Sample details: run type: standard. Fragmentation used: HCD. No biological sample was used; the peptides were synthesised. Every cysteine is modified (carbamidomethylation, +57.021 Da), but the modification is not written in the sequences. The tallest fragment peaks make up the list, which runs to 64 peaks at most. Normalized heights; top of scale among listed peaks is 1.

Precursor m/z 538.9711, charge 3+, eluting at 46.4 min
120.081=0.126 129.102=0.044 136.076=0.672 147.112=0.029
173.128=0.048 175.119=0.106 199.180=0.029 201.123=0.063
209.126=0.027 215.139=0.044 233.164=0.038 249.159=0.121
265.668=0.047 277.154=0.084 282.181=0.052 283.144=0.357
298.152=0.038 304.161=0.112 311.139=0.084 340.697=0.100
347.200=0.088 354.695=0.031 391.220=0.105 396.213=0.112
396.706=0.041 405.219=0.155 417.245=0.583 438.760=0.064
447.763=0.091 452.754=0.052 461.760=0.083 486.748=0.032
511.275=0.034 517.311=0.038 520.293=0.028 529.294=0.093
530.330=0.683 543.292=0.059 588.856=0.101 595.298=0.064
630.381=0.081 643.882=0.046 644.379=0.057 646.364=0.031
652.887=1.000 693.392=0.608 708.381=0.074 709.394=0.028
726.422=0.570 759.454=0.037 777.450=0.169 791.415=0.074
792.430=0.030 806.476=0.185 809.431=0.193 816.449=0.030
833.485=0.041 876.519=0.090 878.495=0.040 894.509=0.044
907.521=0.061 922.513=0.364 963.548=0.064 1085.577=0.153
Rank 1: YFQRITLYLIER [near certain]
Modified residues: none
Elemental formula: C77H119N19O19
Mass error: -0.9 ppm
Labelled peaks:
m/z 652.89: y10++
m/z 530.33: y4
m/z 136.08: imm(Y)
m/z 693.39: y5
m/z 417.25: y3
m/z 726.42: y11++
m/z 922.51: b7
m/z 283.14: a2
m/z 809.43: b6
m/z 806.48: y6
m/z 405.22: b6++
m/z 1085.58: b8
m/z 120.08: imm(F)
m/z 249.16: internal LY-CO
m/z 304.16: y2
m/z 396.21: b6-H2O++
m/z 175.12: y1
m/z 588.86: y9++
m/z 347.20: y5++
m/z 311.14: b2
m/z 277.15: internal LY
m/z 461.76: b7++
m/z 791.42: b6-H2O
m/z 708.38: b5
m/z 595.30: b4
m/z 907.52: y7
m/z 543.29: b8++
m/z 644.38: y10-NH3++
m/z 452.75: b7-H2O++
m/z 265.67: y4++
m/z 643.88: y10-H2O++
m/z 215.14: internal IT
m/z 396.71: b6-NH3++
m/z 298.15: b4++
m/z 354.70: b5++
m/z 209.13: y3++